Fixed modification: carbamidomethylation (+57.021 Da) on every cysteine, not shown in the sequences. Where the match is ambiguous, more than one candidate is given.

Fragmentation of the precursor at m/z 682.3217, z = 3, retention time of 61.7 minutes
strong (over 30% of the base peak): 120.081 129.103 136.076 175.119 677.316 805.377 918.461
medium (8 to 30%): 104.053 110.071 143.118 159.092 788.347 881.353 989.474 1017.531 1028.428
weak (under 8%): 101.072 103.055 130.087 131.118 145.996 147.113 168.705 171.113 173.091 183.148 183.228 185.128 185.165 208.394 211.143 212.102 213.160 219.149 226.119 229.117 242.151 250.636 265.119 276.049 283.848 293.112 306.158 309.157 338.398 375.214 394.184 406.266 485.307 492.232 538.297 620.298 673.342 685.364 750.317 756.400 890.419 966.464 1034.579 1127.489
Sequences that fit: {"MKIDDM(+15.99)MFVLQGQWMR": "55%", "M(+15.99)KIDDMMFVLQGQWMR": "40%"}
The site of the modification is ambiguous.
Protein match: Cytochrome b-c1 complex subunit 1, mitochondrial (UQCRC1, P31930)
Location: 363-378
Organism: Homo sapiens
Measured neutral mass: 2043.943 Da
Peak annotations (best match): 101.072 Q immonium; 104.053 M immonium; 120.081 F immonium; 159.092 W immonium; 175.119 y1+; 185.165 internal VL-CO; 213.160 internal VL; 229.117 internal ID; 242.151 internal LQ; 306.158 y2+; 492.232 y3+; 620.298 y4+; 677.316 y5+; 750.317 b6+; 788.347 y6-NH3+; 805.377 y6+; 881.353 b7+; 918.461 y7+; 1017.531 y8+; 1028.428 b8+; 1127.489 b9+

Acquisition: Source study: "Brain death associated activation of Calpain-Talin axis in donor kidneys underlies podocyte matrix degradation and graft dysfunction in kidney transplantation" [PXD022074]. The sample was taken from Homo sapiens. Sample details: run type: fraction series; material: kidney cortex biopsy, pooled; fraction: gel slice 14. Peptides were produced with trypsin as the protease. Spectra were acquired on Q Exactive HF.